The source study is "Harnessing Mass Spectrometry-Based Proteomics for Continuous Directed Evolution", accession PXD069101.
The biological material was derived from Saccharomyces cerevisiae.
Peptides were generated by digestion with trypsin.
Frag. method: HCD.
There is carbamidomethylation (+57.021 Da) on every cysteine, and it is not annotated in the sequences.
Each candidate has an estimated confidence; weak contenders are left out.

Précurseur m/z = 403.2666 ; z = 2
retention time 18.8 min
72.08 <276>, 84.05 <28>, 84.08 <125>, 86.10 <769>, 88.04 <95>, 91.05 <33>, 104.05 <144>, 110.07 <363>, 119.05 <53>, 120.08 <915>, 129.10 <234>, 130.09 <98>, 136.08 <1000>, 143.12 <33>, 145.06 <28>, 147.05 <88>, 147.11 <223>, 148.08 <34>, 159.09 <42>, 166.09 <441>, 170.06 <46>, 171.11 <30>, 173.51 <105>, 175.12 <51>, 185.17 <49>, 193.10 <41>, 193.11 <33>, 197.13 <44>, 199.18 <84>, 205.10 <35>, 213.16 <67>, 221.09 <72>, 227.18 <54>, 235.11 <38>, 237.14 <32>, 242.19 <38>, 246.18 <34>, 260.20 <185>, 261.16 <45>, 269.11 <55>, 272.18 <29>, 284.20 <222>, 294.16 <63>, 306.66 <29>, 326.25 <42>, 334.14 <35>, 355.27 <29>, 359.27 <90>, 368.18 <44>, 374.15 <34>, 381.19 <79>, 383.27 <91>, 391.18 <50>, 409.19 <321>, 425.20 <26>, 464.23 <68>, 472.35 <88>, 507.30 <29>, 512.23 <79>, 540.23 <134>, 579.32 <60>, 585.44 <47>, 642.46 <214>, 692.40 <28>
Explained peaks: 72.08 immonium V | 84.08 immonium K-17 | 86.10 immonium L/I | 129.10 y1-18 | 130.09 y1-17 | 136.08 immonium Y | 147.11 y1 | 193.10 a2 | 221.09 b2 | 242.19 y2-18 | 260.20 y2 | 284.20 internal GIL | 326.25 internal ILV | 359.27 y3 | 383.27 internal GILV | 472.35 y4 | 585.44 y5 | 642.46 y6
Likeliest peptide: YGILVLK - highly likely
Mods: none | Elemental formula: C40H68N8O9 | Intensity explained: 48% | Cleavages seen: 6 of 6 | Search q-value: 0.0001 | Neutral mass: 804.519 Da